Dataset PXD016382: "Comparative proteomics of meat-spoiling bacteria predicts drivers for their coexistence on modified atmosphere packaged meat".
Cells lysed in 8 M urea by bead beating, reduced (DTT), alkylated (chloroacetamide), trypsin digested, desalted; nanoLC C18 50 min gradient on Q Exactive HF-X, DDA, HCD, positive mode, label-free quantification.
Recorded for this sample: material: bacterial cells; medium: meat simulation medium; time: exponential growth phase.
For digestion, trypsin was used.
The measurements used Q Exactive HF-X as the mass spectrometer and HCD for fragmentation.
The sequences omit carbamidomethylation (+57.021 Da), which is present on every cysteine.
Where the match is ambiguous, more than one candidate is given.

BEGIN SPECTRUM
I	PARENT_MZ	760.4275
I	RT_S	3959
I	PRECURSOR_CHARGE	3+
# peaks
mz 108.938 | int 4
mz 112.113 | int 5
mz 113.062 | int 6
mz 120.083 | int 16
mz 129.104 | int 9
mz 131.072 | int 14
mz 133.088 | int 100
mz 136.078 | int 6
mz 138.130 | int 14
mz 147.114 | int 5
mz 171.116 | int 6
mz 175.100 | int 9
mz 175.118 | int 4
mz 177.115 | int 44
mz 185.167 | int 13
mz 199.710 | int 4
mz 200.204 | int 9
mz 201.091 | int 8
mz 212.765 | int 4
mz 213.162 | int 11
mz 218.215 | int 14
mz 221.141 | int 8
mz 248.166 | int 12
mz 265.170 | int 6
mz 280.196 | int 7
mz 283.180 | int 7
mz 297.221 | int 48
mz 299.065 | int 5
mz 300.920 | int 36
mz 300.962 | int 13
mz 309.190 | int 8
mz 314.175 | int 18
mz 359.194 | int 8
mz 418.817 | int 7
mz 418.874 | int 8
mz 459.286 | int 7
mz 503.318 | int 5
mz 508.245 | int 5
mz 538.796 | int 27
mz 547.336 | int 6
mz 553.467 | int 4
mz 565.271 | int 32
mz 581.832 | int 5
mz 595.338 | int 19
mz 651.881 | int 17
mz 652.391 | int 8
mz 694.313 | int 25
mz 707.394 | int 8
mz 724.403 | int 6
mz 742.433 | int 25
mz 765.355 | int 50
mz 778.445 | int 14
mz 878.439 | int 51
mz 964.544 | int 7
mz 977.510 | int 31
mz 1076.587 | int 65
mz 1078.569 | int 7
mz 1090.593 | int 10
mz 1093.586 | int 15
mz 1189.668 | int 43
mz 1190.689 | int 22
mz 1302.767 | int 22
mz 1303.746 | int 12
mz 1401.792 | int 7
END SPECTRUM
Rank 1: AVIQLAHDLDILVLAEGMETK
Probability: 99%
Mods: none; Theoretical neutral mass: 2278.2243 Da; Precursor error: +16.0 ppm; Cleavages seen: 11 of 20; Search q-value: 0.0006; Protein match: EAL domain-containing protein (RAK27_01445, A0AAW9K4R6); Protein's organism: Carnobacterium maltaromaticum; Precursor neutral mass: 2278.261 Da; Stretches of unproven order: A1-V2, I3-D10, M18-E19
Fragment matches:
m/z 1076.587: b10
m/z 878.439: y8
m/z 765.355: y7
m/z 1189.668: b11
m/z 565.271: y5
m/z 977.510: y9
m/z 538.796: b10^2
m/z 694.313: y6
m/z 1302.767: b12
m/z 595.338: b11^2
m/z 314.175: internal LAE
m/z 651.881: b12^2
m/z 185.167: internal VI-CO
m/z 248.166: y2
m/z 213.162: internal VI
m/z 1090.593: y10
m/z 129.104: y1-H2O
m/z 707.394: y13-H2O^2
m/z 201.091: internal AE
m/z 359.194: y3-H2O
m/z 171.116: b2
m/z 508.245: y4
m/z 147.114: y1